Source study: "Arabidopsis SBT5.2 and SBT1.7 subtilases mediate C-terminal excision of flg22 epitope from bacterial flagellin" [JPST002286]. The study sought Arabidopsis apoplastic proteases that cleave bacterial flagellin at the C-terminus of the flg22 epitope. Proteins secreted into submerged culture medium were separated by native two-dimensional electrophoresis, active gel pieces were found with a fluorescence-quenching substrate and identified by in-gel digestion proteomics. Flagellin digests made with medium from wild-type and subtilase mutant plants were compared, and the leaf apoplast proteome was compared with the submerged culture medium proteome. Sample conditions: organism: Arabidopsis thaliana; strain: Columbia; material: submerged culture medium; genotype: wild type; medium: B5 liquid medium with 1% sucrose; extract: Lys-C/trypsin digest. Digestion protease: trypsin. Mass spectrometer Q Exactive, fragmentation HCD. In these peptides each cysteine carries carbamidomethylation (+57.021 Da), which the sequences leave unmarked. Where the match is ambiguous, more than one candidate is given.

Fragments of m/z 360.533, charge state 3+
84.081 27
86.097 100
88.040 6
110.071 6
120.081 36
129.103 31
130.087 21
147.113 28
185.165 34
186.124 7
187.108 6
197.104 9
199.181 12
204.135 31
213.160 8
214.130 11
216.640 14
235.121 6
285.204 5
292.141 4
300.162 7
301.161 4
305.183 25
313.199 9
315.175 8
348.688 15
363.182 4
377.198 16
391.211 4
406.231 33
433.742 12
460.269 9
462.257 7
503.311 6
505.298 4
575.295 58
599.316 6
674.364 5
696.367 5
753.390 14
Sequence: GRVFDVTTGK [high, 99%]
Calculated mass: 1078.5771 Da
Explained intensity: 55%
Cleavages seen: 8 of 9
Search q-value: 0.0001
Protein match: Probable steroid-binding protein 3 (MP3, Q9SK39)
Location: 26-35
Precursor neutral mass: 1078.577 Da
Order not fixed by the main ion series: G1-R2
Explained peaks: 147.113 (y1); 204.135 (y2); 305.183 (y3); 406.231 (y4); 505.298 (y5); 214.130 (b2); 313.199 (b3); 460.269 (b4); 575.295 (b5); 674.364 (b6); 129.103 (y1-H2O); 130.087 (y1-NH3); 186.124 (y2-H2O); 187.108 (y2-NH3); 197.104 (b2-NH3); 285.204 (a3); 84.081 (Imm-K-NH3); 88.040 (Imm-D); 120.081 (Imm-F)